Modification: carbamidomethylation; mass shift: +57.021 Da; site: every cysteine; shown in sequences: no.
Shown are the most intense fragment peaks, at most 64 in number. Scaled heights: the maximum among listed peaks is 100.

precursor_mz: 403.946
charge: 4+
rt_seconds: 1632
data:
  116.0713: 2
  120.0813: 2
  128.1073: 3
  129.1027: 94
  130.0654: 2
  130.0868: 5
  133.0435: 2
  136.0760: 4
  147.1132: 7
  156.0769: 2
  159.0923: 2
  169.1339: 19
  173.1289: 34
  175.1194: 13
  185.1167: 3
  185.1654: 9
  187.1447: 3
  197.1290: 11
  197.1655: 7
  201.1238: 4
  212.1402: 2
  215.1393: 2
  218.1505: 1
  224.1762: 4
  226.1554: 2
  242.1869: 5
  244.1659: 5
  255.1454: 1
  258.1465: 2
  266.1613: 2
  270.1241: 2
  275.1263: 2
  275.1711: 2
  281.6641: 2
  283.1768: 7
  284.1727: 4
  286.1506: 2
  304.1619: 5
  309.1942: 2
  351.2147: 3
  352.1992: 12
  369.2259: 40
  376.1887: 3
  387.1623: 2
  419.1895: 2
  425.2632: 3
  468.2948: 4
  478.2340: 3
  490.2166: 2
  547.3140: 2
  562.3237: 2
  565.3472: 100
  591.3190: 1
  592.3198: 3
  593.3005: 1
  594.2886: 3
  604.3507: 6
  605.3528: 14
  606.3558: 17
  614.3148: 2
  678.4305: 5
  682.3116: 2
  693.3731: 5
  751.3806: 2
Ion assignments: 175.1194 (y1), 304.1619 (y2), 419.1895 (y3), 226.1554 (b2), 614.3148 (b6), 751.3806 (b7), 376.1887 (b7²⁺), 286.1506 (y2-H2O)
Candidates: {"KPSDSVHITNDDER": "90%"}
Modifications: none
Calculated mass: 1611.7489 Da
Explained intensity: 6%
Cleavages seen: 6 of 13
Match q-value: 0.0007
Protein match: Structural maintenance of chromosomes flexible hinge domain-containing protein 1 (SMCHD1, A6NHR9)

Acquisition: Sample source (organism): Homo sapiens. The proteins underwent trypsin digestion. Instrument = Q Exactive; fragmentation = HCD.